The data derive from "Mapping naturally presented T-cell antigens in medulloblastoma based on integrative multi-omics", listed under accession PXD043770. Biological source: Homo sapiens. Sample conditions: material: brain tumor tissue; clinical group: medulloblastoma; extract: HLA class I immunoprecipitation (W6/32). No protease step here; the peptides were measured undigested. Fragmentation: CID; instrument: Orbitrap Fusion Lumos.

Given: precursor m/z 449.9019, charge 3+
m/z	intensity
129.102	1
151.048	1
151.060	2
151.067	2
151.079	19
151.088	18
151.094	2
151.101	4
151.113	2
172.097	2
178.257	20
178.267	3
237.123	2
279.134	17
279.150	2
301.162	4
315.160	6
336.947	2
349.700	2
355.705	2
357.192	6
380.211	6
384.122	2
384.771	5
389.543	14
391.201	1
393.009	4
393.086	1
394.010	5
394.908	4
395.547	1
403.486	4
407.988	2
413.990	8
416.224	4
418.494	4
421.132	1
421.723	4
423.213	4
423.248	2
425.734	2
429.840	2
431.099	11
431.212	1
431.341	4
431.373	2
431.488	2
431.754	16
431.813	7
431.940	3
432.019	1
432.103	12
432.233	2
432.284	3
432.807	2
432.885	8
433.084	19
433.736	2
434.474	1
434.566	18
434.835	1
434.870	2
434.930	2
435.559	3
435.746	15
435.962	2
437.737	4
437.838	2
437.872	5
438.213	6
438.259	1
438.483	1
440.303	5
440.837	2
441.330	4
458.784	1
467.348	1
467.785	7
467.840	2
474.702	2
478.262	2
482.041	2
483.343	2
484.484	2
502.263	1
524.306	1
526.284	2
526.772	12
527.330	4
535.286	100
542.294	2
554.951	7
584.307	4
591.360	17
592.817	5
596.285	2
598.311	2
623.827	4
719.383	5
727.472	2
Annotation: y2 +PY at 279.13 | y6 at 719.38 | y9^2+ +RAH at 542.29 | y10^2+ +Y at 623.83 | b5^2+ at 315.16 | b7^2+ +GR at 421.72 | b8^2+ +I at 478.26 | b9^2+ +N at 535.29 | b9-H2O^2+ at 526.28 | b9-NH3^2+ at 526.77 | a2 at 237.12
Assignment: TYRAHGRINPY - 99%
Modified residues: none
Elemental formula: C60H90N20O16
Theoretical neutral mass: 1346.6844 Da
Mass error: -0.4 ppm
Matched intensity: 28%
Cleavages seen: 6 of 10
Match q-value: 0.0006
Source protein: Large ribosomal subunit protein uL22 (RPL17, P18621)
Taxon: Homo sapiens
Precursor neutral mass: 1346.684 Da
Order taken from the database: R3-H5, G6-R7, P10-Y11